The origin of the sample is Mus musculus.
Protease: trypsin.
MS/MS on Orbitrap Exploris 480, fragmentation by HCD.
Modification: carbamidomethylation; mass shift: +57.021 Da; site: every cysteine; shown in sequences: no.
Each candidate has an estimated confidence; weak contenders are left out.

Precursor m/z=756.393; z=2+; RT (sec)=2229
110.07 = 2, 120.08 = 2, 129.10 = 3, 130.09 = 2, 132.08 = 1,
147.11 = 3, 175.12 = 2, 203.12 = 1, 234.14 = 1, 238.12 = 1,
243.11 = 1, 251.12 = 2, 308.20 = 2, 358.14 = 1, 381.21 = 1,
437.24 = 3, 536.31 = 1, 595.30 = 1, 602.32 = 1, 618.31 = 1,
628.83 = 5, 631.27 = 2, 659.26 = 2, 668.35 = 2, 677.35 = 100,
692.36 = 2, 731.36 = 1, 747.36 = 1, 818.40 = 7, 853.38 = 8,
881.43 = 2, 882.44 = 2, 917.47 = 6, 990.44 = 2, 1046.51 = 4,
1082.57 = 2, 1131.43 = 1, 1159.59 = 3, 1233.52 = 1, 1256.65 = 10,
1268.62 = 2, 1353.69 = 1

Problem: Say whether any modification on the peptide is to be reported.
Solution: Modifications to report: none.

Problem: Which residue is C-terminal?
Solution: Arginine, symbol R.

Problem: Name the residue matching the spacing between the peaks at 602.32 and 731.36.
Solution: The observed gap, 129.04, agrees with the residue mass of glutamate (E), 129.04.

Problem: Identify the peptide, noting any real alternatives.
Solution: ASPPLEVSEEQVAR (confidence 0.99)

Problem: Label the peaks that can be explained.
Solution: 677.35 = y12 2+, 1256.65 = y11, 818.40 = y7, 917.47 = y8, 628.83 = y11 2+, 1046.51 = y9, 1159.59 = y10, 437.24 = PPLE internal, 668.35 = y12-H2O 2+, 175.12 = y1, 308.20 = PPL internal, 1353.69 = y12, 731.36 = y6, 238.12 = b3-H2O, 595.30 = b6, 536.31 = PPLEV internal, 602.32 = y5
Likely interfering peptide: FMDQHPEMDFSK, 2+, precursor 756.32. Ions: 147.11 = y1, 234.14 = y2, 381.21 = y3, 659.26 = b5, 853.38 = y7, 990.44 = y8, 1233.52 = y10